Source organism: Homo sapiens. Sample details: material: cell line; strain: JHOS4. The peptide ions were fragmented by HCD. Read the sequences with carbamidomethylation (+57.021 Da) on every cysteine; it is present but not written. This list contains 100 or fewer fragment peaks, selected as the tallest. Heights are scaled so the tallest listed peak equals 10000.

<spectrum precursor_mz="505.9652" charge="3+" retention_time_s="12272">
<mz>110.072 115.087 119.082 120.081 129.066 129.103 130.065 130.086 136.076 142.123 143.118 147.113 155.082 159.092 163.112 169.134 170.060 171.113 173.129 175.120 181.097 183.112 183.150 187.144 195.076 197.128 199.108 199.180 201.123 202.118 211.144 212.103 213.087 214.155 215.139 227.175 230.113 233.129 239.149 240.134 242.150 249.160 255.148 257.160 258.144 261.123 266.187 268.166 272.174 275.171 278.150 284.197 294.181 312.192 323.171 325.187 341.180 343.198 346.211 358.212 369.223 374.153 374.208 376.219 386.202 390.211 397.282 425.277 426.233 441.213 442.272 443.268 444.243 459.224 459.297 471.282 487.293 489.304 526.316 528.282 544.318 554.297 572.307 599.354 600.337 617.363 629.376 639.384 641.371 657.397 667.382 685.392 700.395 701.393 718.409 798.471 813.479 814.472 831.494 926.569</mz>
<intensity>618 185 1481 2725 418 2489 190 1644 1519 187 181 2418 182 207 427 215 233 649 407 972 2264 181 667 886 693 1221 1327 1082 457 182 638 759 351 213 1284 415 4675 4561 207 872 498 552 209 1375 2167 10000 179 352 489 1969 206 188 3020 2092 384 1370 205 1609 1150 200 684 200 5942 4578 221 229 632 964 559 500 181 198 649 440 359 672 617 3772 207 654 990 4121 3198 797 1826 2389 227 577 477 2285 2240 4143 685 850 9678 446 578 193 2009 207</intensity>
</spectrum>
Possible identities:
- PYIPTLITQLTQK - very strong
Modified residues: none
Chemical formula: C71H118N16O20
Theoretical neutral mass: 1514.8708 Da
Mass error: +1.9 ppm
Matched intensity: 82%
Cleavages seen: 10 of 12
Organism: Homo sapiens
Peak labels: y1 (147.113); y2 (275.171); y3 (376.219); y4 (489.304); y5 (617.363); y6 (718.409); y7 (831.494); b2 (261.123); b3 (374.208); b5 (572.307); b6 (685.392); b7 (798.471); y1-H2O (129.103); y1-NH3 (130.086); y2-H2O (257.160); y2-NH3 (258.144); y3-H2O (358.212); y5-H2O (599.354); y5-NH3 (600.337); y6-H2O (700.395); y7-H2O (813.479); y7-NH3 (814.472); y8-H2O (926.569); b5-H2O (554.297); b6-H2O (667.382); a2 (233.129); a3 (346.211); a6 (657.397); internal PT-CO (171.113); internal PT-H2O (181.097); internal IP-CO (183.150); internal TL-CO (187.144); internal TL-H2O (197.128); internal PT (199.108); internal LI-CO (199.180); internal TQ-CO (202.118); internal IP (211.144); internal TQ-H2O (212.103); internal QL-CO (214.155); internal TL (215.139); internal LI (227.175); internal TQ (230.113); internal QL (242.150); internal IPT-H2O (294.181); internal IPT (312.192); internal ITQ-H2O (325.187); internal ITQ (343.198); internal IPTL (425.277); internal TQLT (444.243); imm. Y (136.076)